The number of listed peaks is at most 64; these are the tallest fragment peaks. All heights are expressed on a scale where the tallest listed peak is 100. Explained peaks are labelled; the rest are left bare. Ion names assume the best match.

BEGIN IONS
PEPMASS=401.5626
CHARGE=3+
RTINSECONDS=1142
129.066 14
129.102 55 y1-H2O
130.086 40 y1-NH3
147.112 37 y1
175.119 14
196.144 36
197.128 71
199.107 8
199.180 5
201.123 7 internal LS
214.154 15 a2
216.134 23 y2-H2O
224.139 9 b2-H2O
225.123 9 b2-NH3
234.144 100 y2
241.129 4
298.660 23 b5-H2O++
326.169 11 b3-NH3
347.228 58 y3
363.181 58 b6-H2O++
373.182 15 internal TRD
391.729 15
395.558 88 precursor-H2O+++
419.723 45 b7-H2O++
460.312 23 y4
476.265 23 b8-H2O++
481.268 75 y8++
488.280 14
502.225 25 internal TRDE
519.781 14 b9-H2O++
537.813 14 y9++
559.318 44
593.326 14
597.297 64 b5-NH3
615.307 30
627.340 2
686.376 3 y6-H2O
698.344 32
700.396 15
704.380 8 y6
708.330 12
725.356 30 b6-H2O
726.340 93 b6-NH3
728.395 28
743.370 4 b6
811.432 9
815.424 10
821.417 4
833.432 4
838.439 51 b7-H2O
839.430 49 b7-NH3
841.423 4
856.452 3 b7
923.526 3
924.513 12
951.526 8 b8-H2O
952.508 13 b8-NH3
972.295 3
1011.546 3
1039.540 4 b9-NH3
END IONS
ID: QITRDELLSK
Confidence in the match: 99%
PTMs: none
Chemical formula: C51H91N15O18
Share of listed intensity explained: 73%
Bond coverage: 7 of 9
Protein: Hsp88-like protein (SS50377_12298, V6LTM7)
Location: 259-268
Organism: Spironucleus salmonicida
Neutral mass: 1201.666 Da
Residues the ladder does not order: T3-R4, D5-E6

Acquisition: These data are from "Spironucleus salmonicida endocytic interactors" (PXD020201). The material is from Spironucleus salmonicida. Conditions of this sample: extract: native anti-HA co-immunoprecipitation eluate. Digest: trypsin. Source instrument: Orbitrap Fusion Lumos.